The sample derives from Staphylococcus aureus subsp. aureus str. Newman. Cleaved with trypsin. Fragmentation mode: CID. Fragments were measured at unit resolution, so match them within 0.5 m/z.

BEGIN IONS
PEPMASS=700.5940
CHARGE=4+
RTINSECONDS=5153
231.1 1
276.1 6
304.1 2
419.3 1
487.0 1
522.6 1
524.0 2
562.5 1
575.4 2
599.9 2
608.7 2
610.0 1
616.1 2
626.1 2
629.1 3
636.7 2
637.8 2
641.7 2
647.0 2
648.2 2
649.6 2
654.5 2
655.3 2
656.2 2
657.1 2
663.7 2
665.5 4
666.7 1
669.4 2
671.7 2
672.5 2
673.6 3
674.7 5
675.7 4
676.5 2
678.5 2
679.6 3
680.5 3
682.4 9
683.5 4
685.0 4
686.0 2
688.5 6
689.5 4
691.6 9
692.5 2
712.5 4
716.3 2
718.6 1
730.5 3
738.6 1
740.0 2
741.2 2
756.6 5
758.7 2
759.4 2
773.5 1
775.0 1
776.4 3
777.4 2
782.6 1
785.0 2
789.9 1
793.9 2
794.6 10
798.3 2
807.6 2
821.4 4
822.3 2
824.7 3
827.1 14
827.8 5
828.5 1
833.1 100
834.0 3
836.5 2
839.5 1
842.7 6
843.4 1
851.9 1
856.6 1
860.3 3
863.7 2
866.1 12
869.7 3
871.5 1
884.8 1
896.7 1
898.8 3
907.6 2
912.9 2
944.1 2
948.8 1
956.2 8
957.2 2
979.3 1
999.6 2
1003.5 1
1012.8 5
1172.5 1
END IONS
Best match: [+57.0215]-FVDNNEINIDHTGVSDELGGQGVGKK [80%]
Assigned peaks: 716.3 = y15^2 | 730.5 = y8 | 794.6 = y23^3 | 827.1 = y24-H2O^3 or y24-NH3^3 | 833.1 = y24^3 | 842.7 = y17^2 | 866.1 = y25^3 | 956.2 = y19^2 | 1012.8 = y20^2